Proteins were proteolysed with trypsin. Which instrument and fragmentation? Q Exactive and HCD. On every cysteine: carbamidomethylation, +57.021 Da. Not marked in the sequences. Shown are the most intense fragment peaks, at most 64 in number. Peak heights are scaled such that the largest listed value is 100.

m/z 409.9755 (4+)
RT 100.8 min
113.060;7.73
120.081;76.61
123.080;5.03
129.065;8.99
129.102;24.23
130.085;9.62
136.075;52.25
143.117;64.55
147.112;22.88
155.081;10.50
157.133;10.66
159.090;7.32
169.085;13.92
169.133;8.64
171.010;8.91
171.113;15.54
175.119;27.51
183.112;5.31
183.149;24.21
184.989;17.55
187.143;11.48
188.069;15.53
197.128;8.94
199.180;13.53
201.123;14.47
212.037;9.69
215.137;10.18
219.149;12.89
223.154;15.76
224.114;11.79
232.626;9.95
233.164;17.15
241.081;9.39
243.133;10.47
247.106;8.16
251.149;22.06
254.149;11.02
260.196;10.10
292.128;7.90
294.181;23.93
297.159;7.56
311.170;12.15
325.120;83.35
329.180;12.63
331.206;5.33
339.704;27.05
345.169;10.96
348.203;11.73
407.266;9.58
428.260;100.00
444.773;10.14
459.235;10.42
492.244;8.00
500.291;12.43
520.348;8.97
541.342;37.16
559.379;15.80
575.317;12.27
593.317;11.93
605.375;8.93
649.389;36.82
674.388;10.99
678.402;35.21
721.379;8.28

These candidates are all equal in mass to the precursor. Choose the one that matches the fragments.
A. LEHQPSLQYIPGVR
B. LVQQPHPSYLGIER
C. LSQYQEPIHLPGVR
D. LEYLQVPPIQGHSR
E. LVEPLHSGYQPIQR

Best fit: C
b and y ions matched in the spectrum: 5 for A, 2 for B, 10 for C, 2 for D and 1 for E.

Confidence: 99%
Peak labels: 136.075 Imm-Y | 175.119 y1 | 183.112 b2-H2O | 201.123 b2 | 254.149 int(PGV) | 311.170 b3-H2O | 329.180 b3 | 331.206 y3 | 339.704 y6^2 | 348.203 int(PIH) | 428.260 y4 | 444.773 y8^2 | 492.244 b4 | 500.291 y9-H2O^2 | 541.342 y5 | 678.402 y6